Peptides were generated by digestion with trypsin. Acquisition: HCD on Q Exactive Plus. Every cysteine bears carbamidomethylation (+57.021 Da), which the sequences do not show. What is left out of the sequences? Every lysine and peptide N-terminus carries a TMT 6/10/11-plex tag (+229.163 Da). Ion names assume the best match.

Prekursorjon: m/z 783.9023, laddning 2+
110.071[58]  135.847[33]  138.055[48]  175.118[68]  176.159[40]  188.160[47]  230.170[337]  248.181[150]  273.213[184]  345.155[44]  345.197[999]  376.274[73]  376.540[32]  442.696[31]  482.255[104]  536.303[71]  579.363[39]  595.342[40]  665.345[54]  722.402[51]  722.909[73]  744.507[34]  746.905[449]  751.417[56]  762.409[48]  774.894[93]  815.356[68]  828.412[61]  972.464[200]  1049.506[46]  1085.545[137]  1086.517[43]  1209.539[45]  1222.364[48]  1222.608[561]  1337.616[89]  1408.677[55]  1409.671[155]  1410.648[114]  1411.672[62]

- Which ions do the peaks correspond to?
  376.274 (y1+); 536.303 (y2+); 665.345 (y3+); 828.412 (y4+); 972.464 (y6+); 1085.545 (y7+); 1222.608 (y8+); 345.197 (b1+); 482.255 (b2+); 595.342 (b3+); 774.894 (precursor-H2O++); 110.071 (imm(H)); 230.170 (cleaved tag)

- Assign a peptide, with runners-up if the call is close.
  - N(deam)HLGSYECK - 99%

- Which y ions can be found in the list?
  y1, y2, y3, y4, y6, y7 and y8.

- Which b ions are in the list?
  b1, b2 and b3.

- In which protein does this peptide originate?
  Splicing factor 3A subunit 2 (SF3A2, Q66VY4), residues 49 to 57.